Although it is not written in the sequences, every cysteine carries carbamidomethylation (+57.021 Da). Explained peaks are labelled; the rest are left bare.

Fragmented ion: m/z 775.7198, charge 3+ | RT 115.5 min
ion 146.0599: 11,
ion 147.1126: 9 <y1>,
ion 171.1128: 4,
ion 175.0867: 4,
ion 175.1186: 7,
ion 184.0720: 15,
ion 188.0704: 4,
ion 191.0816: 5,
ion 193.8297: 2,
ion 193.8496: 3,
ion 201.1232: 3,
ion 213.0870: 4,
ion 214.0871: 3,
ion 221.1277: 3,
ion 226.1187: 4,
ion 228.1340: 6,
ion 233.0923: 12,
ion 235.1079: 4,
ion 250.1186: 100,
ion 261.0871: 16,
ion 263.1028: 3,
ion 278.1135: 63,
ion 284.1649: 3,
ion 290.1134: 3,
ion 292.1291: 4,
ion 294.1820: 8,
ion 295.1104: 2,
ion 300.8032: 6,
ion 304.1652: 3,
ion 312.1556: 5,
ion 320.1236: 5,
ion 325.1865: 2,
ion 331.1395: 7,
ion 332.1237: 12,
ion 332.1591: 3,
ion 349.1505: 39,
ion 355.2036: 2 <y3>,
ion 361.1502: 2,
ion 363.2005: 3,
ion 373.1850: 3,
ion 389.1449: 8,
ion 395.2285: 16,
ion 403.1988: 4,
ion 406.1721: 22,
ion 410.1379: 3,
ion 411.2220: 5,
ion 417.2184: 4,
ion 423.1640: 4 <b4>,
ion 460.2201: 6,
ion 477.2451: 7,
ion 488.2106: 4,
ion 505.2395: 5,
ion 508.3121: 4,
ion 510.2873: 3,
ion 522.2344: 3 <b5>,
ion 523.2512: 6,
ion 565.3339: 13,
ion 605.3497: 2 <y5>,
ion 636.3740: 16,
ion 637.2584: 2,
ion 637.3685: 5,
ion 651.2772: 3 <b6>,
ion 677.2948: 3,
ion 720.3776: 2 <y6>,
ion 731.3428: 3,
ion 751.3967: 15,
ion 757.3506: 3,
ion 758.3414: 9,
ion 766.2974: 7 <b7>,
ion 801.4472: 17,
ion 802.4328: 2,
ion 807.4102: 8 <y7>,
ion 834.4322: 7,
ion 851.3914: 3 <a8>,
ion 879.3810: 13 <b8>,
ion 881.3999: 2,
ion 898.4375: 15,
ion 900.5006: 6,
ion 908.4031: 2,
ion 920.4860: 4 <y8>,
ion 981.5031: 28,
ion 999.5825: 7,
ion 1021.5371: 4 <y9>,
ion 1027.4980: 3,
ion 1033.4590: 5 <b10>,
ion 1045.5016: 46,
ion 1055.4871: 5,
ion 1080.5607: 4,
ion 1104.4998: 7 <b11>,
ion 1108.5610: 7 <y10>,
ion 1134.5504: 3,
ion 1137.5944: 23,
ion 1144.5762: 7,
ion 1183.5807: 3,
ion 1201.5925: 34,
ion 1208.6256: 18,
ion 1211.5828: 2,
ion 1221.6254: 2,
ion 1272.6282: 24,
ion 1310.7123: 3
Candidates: {"[Formyl]-AADHVEDLPGALSTLSDLHAHK": "25%"}
Observed mass: 2324.138 Da

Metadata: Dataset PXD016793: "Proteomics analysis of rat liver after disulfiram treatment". Sampled organism(s): Rattus norvegicus. The sample: strain: Sprague-Dawley; material: liver; treatment: disulfiram; dose: 100 mg/kg body weight; medium: standard diet; time: 12 weeks. Proteolysis: trypsin. These are HCD spectra acquired on Q Exactive.